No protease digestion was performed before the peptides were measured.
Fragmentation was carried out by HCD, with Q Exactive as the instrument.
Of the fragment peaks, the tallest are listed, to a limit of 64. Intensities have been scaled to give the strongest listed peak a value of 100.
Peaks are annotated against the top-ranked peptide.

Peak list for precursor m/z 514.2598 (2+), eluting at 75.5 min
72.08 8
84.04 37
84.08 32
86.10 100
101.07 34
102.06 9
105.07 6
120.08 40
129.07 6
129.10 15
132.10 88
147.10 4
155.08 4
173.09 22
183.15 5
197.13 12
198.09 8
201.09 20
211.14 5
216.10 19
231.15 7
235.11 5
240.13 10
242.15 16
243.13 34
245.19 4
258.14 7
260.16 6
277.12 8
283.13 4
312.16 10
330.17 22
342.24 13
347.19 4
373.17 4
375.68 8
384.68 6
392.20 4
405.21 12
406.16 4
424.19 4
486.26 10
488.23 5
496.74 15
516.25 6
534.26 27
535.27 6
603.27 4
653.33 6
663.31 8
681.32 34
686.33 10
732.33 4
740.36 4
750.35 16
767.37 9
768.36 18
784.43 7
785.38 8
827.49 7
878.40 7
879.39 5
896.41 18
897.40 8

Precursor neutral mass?
1026.505 Da [(m/z − 1.00728) × 2].

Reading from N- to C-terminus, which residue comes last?
L/I (leucine or isoleucine).

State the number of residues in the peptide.
Residue count: 8.

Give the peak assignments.
132.10 y1 +L
260.16 y2 +Q
347.19 y3 +S
258.14 b2 +KE
405.21 b3 +F
534.26 b4 +E
681.32 b5 +F
768.36 b6 +S
384.68 b6++
896.41 b7 +Q
242.15 y2-H2O
243.13 y2-NH3
330.17 y3-NH3
240.13 b2-H2O
516.25 b4-H2O
663.31 b5-H2O
750.35 b6-H2O
375.68 b6-H2O++
878.40 b7-H2O
879.39 b7-NH3
653.33 a5
740.36 a6
198.09 internal SQ-H2O
216.10 internal SQ
235.11 internal FS
277.12 internal EF
406.16 internal EFE
424.19 internal FEF
84.04 Imm-E-H2O
84.08 Imm-K-NH3
86.10 Imm-L/I
101.07 Imm-Q
102.06 Imm-E
120.08 Imm-F

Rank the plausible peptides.
KEFEFSQL [near certain]

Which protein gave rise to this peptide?
Signal recognition particle receptor subunit beta (SRPRB, Q9Y5M8), residues 230 to 237.

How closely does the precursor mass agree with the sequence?
The error is +2.8 ppm relative to the theoretical m/z of 514.2584.

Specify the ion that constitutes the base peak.
The peak at m/z 86.10 belongs to Imm-L/I, i.e. the immonium ion of leucine or isoleucine.